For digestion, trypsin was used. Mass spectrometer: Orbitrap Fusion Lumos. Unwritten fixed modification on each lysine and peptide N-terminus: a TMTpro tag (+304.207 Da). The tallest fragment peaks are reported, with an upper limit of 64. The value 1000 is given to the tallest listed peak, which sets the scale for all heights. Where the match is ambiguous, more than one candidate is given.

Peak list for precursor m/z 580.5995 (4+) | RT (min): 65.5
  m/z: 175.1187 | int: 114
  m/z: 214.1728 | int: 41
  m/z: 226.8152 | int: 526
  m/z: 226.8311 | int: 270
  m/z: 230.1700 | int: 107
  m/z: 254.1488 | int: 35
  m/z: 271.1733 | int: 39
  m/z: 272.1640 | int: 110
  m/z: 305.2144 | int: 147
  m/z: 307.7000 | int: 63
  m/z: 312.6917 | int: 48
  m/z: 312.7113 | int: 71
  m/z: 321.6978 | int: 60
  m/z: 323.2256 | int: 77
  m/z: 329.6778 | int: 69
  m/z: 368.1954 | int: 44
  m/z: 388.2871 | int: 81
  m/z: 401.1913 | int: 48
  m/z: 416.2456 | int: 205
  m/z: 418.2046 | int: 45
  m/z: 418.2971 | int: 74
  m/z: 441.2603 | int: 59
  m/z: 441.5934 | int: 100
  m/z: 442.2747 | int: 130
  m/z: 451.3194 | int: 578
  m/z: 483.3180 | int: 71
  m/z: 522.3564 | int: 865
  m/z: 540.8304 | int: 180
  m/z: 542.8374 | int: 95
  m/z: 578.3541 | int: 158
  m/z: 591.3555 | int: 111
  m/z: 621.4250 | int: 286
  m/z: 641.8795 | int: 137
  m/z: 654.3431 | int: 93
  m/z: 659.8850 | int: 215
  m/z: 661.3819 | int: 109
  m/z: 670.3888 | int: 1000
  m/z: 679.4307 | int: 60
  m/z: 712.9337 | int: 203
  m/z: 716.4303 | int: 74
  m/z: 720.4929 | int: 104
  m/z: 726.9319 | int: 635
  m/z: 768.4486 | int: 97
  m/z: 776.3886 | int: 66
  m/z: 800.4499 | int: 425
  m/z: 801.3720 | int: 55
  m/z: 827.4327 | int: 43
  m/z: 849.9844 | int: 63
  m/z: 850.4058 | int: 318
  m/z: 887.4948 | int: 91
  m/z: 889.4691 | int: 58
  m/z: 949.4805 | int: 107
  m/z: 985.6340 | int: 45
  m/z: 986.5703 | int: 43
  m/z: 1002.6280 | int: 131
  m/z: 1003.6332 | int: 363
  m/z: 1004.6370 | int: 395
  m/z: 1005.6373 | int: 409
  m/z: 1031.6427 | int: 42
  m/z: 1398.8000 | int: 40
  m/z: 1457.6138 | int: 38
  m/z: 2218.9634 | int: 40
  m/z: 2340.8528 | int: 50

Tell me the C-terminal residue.
Lysine [K].

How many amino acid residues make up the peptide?
The peptide has 13 residues.

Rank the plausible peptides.
LDKDTTGLM[+15.9949]VVAK
Posterior probability: 0.99

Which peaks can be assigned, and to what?
451.3194 → y1
522.3564 → y2
621.4250 → y3
720.4929 → y4
418.2971 → b1
483.3180 → b3(2+)
540.8304 → b4(2+)
591.3555 → b5(2+)
641.8795 → b6(2+)
670.3888 → b7(2+)
726.9319 → b8(2+)
800.4499 → b9(2+)
849.9844 → b10(2+)
661.3819 → b7-H2O(2+)
305.2144 → cleaved tag

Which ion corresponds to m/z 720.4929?
The signal at m/z 720.4929 corresponds to y4, namely the last 4 residues (VVAK), charge 1+.